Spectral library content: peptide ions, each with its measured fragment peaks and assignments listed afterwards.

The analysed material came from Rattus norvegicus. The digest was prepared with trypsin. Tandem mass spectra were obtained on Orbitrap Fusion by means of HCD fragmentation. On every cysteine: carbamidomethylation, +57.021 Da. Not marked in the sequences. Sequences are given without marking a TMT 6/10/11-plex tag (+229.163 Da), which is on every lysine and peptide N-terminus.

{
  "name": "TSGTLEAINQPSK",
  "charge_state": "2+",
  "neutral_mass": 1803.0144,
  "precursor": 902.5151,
  "MZ": [138.055,173.149,175.156,176.159,181.601,186.152,188.159,230.170,230.176,243.108,243.134,248.181,259.196,287.191,303.222,314.171,331.218,357.725,376.276,390.255,402.235,403.233,405.245,406.242,418.250,419.841,447.276,452.948,463.308,475.272,532.292,541.262,543.353,548.324,558.310,560.361,568.060,576.319,661.409,671.393,674.923,688.420,689.403,698.401,712.226,756.462,769.410,790.451,802.462,818.445,861.487,889.483,915.544,965.905,987.582,1002.566,1003.571,1099.604,1116.614,1117.611,1245.670,1506.075,1518.199,1792.538],
  "h": [7,8,4,6,3,4,11,100,7,5,3,8,3,7,15,5,19,3,26,5,3,3,3,3,12,3,5,3,9,12,11,4,3,21,5,63,3,41,8,13,3,7,19,3,3,3,3,9,9,54,6,39,5,3,4,12,14,4,10,11,5,5,3,3],
  "assignment": ["","","","","","","","tag ion","","internal NQ","internal LE","","","","a1","internal LEA","b1","","y1","a2","","","","","b2","","a3","","y2","b3","","","","a4","","y3","","b4","a5","b5-H2O","","y4","b5","","","","","a6","y5","b6","a7","b7","y6","","","b8","b8 13C","","b9","b9 13C","","","",""]
}
Estimated probability: 99%